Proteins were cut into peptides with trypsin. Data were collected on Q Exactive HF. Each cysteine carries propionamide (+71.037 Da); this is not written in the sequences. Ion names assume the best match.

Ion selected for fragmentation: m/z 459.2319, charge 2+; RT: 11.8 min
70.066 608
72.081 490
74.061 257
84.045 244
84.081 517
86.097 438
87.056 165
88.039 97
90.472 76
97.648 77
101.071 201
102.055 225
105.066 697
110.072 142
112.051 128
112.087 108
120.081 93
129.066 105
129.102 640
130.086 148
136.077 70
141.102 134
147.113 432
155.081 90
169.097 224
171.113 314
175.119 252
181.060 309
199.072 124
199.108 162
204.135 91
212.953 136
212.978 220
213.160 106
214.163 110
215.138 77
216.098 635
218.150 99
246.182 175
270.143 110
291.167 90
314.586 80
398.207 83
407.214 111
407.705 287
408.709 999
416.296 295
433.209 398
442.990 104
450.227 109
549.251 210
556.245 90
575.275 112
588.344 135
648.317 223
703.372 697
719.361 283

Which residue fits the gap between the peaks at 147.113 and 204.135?
Gap 57.022: glycine (G), residue mass 57.021.

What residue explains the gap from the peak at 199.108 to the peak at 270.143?
The separation is 71.035, consistent with alanine (A) at residue mass 71.037.

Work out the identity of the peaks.
y1 147.113 | y2 204.135 | y3 291.167 | y5 549.251 | y6 648.317 | y7 719.361 | y8^2+ 408.709 | b2 199.108 | b3 270.143 | y1-H2O 129.102 | y1-NH3 130.086 | a1 74.061 | a2 171.113 | parent-H2O^2+ 450.227 | immonium P 70.066 | immonium V 72.081 | immonium E-H2O 84.045 | immonium K-NH3 84.081 | immonium E 102.055

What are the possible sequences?
TPAVEESGK
ID confidence: confident, 99%

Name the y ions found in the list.
y1, y2, y3, y5, y6, y7 and y8.

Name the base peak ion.
The identity of the m/z 408.709 peak is y8^2+: the last 8 residues (PAVEESGK), charge 2+.

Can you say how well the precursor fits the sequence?
m/z (calc) = 459.2324; error = -1.0 ppm.